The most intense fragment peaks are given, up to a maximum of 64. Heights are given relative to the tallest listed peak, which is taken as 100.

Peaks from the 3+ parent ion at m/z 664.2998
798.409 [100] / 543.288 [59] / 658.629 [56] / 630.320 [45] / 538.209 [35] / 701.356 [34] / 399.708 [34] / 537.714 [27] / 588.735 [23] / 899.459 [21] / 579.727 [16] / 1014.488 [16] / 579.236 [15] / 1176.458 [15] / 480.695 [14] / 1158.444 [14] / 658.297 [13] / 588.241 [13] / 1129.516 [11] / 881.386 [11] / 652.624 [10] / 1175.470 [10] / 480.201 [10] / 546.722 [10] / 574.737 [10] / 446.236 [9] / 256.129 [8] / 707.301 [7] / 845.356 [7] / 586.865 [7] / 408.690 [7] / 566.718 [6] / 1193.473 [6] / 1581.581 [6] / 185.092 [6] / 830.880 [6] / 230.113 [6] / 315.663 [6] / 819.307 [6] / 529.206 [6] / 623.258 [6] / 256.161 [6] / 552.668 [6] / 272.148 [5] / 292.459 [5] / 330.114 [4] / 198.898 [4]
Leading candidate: QTTHEQHDDTPASPSSPR
Confidence: confident, 99%
Mods: none
Chemical formula: C80H123N27O33
Backbone bonds with an ion: 9 of 17
Precursor neutral mass: 1989.878 Da
Interpreted peaks: int(SP) 185.092; b2 230.113; int(PAS) 256.129; y5^2 272.148; y6^2 315.663; y8^2 399.708; y4 446.236; b8-H2O^2 480.201; b8-NH3^2 480.695; b9-H2O^2 537.714; b9-NH3^2 538.209; y5 543.288; b9^2 546.722; b10-H2O^2 588.241; b10-NH3^2 588.735; y6 630.320; precursor-H2O^3 658.297; precursor-NH3^3 658.629; y7 701.356; y8 798.409; b7-NH3 845.356; y16^2 881.386; y9 899.459; y10 1014.488; y11 1129.516; b10-H2O 1175.470; b10-NH3 1176.458; b10 1193.473

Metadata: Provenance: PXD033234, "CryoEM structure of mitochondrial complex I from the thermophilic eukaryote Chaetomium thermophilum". Organism: Thermochaetoides thermophila. Purified complex I reduced with TCEP, alkylated with IAA, digested on S-Trap, C18 desalted; nanoLC on 50 cm C18 column, 45 min gradient, Orbitrap Fusion Lumos data-dependent HCD. Experimental condition: material: purified mitochondrial complex I. The peptides result from digestion with trypsin. Fragment spectra were generated by HCD and measured on Orbitrap Fusion Lumos.